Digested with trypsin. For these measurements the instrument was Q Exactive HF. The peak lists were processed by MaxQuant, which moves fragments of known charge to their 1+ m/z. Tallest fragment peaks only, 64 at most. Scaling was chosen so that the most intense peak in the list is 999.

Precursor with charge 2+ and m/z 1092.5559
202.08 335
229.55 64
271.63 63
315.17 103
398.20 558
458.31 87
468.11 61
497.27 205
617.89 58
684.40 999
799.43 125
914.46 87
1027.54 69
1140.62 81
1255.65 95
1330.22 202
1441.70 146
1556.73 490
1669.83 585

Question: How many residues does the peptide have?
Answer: It contains 20 residues.

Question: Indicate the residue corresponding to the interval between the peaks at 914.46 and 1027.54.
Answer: The residue mass of leucine or isoleucine (L/I) is 113.08, which matches the gap of 113.08.

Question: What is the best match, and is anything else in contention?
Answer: SNLTVIDADDLLDDPEGILR (secure, 99%)

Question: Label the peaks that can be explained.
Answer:
* 202.08 = b2+
* 315.17 = b3+
* 398.20 = b4-H2O+
* 458.31 = y4+
* 497.27 = b5-H2O+
* 684.40 = y6+
* 799.43 = y7+
* 914.46 = y8+
* 1027.54 = y9+
* 1140.62 = y10+
* 1255.65 = y11+
* 1441.70 = y13+
* 1556.73 = y14+
* 1669.83 = y15+

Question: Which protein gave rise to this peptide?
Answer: Uncharacterized protein (BJF96_g1741, A0AA45AQG4), residues 196 to 215.

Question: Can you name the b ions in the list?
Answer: b2 and b3.

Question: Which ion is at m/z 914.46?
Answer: m/z 914.46 = y8+; the last 8 residues (DDPEGILR), charge 1+.